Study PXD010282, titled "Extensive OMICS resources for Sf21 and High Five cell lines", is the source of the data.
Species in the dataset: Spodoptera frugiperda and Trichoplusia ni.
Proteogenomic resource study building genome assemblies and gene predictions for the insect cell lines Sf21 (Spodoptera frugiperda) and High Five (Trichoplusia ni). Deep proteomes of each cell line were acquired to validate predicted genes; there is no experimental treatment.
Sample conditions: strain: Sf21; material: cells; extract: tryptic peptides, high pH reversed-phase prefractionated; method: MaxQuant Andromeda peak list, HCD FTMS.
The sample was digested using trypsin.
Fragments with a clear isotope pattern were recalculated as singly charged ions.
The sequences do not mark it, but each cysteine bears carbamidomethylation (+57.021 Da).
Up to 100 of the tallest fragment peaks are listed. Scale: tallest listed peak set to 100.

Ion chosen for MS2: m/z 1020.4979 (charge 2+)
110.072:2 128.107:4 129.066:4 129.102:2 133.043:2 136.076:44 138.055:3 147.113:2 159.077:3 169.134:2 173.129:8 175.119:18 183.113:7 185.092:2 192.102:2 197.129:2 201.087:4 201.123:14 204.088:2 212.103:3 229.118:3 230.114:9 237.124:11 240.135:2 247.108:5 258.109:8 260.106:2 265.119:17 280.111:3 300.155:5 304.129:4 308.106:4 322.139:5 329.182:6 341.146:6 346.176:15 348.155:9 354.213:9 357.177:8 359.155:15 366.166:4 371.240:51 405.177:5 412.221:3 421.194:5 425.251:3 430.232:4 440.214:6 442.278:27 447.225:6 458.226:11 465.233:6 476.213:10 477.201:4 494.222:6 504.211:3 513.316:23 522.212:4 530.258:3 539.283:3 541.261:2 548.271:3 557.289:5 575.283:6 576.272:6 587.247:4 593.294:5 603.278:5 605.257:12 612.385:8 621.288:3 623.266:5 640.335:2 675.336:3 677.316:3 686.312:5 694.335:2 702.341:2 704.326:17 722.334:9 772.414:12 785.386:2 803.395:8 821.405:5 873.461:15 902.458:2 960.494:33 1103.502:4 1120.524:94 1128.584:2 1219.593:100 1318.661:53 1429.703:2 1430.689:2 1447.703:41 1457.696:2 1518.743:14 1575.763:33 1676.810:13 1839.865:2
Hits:
#1 VTYTGAEVVCSTCVAAPVR [secure]
Modifications: only the fixed ones
Elemental formula: C86H142N24O29S2
Intensity explained: 83%
Bonds covered: 16 of 18
Precursor neutral mass: 2038.981 Da
Annotation: y11 (1219.593), y10 (1120.524), y12 (1318.661), y3 (371.240), immonium Y (136.076), y13 (1447.703), y15 (1575.763), y9 (960.494), y4 (442.278), y5 (513.316), y1 (175.119), int TY (265.119), b7-H2O (704.326), b3-H2O (346.176), y8 (873.461), int TGAE (359.155), b2 (201.123), y14 (1518.743), y16 (1676.810), y7 (772.414), int TY-CO (237.124), int TGA (230.114), b7 (722.334), y3-NH3 (354.213), int TYT-H2O (348.155), int GAEV (357.177), a2 (173.129), b8-H2O (803.395), y6 (612.385), int GAE (258.109), b2-H2O (183.113), b4 (465.233), b6-H2O (575.283), b4-H2O (447.225), b6 (593.294), b8 (821.405), int AEV (300.155), int YTG (322.139), int TY-H2O (247.108), int TYT (366.166), int YTG-H2O (304.129), y10-NH3 (1103.502), int AE (201.087), int GA (129.066), int TG (159.077), y4-NH3 (425.251), int EV (229.118), int TGA-H2O (212.103), y17 (1839.865), y13-NH3 (1430.689), y13-H2O (1429.703), immonium C(cam) (133.043), int PV-CO (169.134), int VC (260.106), int PV (197.129), int AAP (240.135), b9-H2O (902.458)